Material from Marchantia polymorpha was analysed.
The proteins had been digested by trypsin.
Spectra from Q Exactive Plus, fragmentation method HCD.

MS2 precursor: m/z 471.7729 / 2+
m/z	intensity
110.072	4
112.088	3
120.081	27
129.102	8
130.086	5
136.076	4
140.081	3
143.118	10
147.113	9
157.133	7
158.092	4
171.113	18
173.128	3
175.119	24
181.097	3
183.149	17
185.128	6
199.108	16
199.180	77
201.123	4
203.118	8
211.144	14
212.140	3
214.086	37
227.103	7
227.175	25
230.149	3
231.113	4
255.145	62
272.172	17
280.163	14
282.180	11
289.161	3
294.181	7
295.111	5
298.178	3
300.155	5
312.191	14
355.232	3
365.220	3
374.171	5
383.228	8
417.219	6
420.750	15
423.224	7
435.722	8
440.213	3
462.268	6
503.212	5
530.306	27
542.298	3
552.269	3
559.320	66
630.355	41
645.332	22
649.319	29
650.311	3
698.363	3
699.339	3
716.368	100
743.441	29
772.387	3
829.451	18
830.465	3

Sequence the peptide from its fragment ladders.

At charge 2+, a precursor m/z of 471.7729 gives a neutral mass of 941.531 Da.

y ladder, starting at 19.018 for water plus a proton, read from the C-terminus:
y1 175.119: +156.101 = R
y2 289.161: +114.042 = N
y3 417.219: +128.058 = Q
y4 530.306: +113.087 = L/I
y5 645.332: +115.026 = D
y6 716.368: +71.036 = A
y7 829.451: +113.083 = L/I
Mass difference, last y ion to MH+: 113.09 = L/I

The peptide LLADLQNR is the match, with a theoretical mass of 941.529 Da. The masses do not tell L from I, so that choice is not read from the ladders.

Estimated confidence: 0.99
Fragment ions: 175.12 [y1] | 289.16 [y2] | 417.22 [y3] | 530.31 [y4] | 645.33 [y5] | 716.37 [y6] | 829.45 [y7] | 227.18 [b2] | 158.09 [y1-NH3] | 698.36 [y6-H2O] | 699.34 [y6-NH3] | 199.18 [a2] | 300.16 [LAD internal] | 112.09 [imm R-NH3]